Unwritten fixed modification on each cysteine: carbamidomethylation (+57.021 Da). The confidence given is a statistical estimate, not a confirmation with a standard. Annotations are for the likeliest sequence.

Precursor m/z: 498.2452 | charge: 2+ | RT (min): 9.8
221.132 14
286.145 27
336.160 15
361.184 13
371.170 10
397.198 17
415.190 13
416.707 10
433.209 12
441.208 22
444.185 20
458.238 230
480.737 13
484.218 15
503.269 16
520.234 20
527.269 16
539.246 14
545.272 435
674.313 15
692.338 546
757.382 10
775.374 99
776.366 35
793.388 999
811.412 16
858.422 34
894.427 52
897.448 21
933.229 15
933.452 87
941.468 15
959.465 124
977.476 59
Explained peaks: 361.184 y3 | 458.238 y4 | 545.272 y5 | 692.338 y6 | 793.388 y7 | 397.198 y7²⁺ | 894.427 y8 | 441.208 y4-NH3 | 775.374 y7-H2O | 776.366 y7-NH3 | 286.145 b3-H2O | 433.209 b4-H2O | 336.160 int TFS
What it could be:
  TTTFSPEGR (99%)
Calculated mass: 994.4720 Da
Order not fixed by the main ion series: E7-R9

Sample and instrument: The biological source of the sample is Phytophthora nicotianae. Cleaved with trypsin. Acquisition instrument: timsTOF Pro.